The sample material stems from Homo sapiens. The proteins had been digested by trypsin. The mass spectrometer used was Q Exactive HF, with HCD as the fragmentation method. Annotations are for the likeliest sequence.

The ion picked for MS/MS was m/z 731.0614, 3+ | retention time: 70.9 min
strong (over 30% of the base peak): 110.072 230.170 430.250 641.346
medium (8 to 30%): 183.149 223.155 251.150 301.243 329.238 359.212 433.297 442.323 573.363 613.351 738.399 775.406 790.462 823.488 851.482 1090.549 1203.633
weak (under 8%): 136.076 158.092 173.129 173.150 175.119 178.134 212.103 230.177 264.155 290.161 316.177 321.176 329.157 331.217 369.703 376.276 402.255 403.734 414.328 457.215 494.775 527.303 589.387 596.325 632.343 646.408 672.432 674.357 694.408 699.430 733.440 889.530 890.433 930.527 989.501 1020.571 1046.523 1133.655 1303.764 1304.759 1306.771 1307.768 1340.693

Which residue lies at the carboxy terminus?
R, arginine.

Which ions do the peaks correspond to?
175.12  y(1)
674.36  y(6)
775.41  y(7)
890.43  y(8)
989.50  y(9)
1090.55  y(10)
1203.63  y(11)
1340.69  y(12)
359.21  b(1)
430.25  b(2)
527.30  b(3)
641.35  b(4)
738.40  b(5)
851.48  b(6)
494.78  b(7)++
158.09  y(1)-NH3
329.16  y(3)-NH3
457.22  y(4)-NH3
331.22  a(1)
402.26  a(2)
613.35  a(4)
823.49  a(6)
212.10  internal-PN
223.16  internal-IH-CO
251.15  internal-IH
110.07  immonium H
230.17  tag ion

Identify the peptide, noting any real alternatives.
(+229.16)-EAPNPIHLTVDTSLQNGR
Confidence: 99%
Another precursor seems to contribute: (+229.16)-VIMVGSGGVGK(+229.16) (2+, m/z 731.45): y(1) 376.28, y(2) 433.30, b(2) 442.32, b(3) 573.36, y(4) 589.39, y(5) 646.41, b(4) 672.43, y(6) 733.44, y(7) 790.46, y(8) 889.53, b(8) 930.53, y(9) 1020.57, y(10) 1133.66